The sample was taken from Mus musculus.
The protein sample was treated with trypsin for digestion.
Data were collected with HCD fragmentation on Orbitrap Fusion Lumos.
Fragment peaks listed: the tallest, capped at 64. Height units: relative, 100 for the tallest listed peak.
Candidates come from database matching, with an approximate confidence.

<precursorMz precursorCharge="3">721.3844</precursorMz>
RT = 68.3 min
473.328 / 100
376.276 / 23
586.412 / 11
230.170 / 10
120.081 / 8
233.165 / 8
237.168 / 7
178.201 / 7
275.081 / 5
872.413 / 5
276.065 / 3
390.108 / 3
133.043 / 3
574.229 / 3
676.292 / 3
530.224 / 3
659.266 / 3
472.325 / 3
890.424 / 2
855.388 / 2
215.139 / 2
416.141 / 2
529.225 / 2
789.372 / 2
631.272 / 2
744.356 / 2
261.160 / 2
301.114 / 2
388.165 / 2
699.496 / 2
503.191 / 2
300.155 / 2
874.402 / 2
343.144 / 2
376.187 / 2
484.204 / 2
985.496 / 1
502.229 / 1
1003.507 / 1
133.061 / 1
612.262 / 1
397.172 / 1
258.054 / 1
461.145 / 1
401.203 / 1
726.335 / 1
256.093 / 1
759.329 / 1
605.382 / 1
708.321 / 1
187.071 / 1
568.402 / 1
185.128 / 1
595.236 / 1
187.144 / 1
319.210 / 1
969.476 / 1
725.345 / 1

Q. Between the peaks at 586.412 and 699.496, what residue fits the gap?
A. Difference 113.084, in line with leucine or isoleucine (L/I) (residue mass 113.084).

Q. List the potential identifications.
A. FLDGNELTLADC[Carbamidomethyl]NLLPK[TMT6plex] (confidence 99%)

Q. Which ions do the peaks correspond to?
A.
F immonium: 120.081
C(cam) immonium: 133.043
internal LA: 185.128
internal AD: 187.071
internal LT-CO: 187.144
internal LT: 215.139
cleaved tag: 230.170
a2: 233.165
y2^2: 237.168
b2: 261.160
internal C[Carbamidomethyl]N: 275.081
internal DC[Carbamidomethyl]: 276.065
internal LAD: 300.155
internal GNE: 301.114
b3: 376.187
y1: 376.276
internal C[Carbamidomethyl]NL: 388.165
internal DC[Carbamidomethyl]N: 390.108
internal TLAD: 401.203
internal DGNE: 416.141
internal ADC[Carbamidomethyl]N: 461.145
y2: 473.328
internal DC[Carbamidomethyl]NL: 503.191
b5-NH3: 530.224
y3-H2O: 568.402
y3: 586.412
b6-NH3: 659.266
b6: 676.292
y4: 699.496
b7: 789.372
b8-H2O: 872.413
b8: 890.424
b9-H2O: 985.496
b9: 1003.507

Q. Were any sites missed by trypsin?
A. Missed cleavages: none.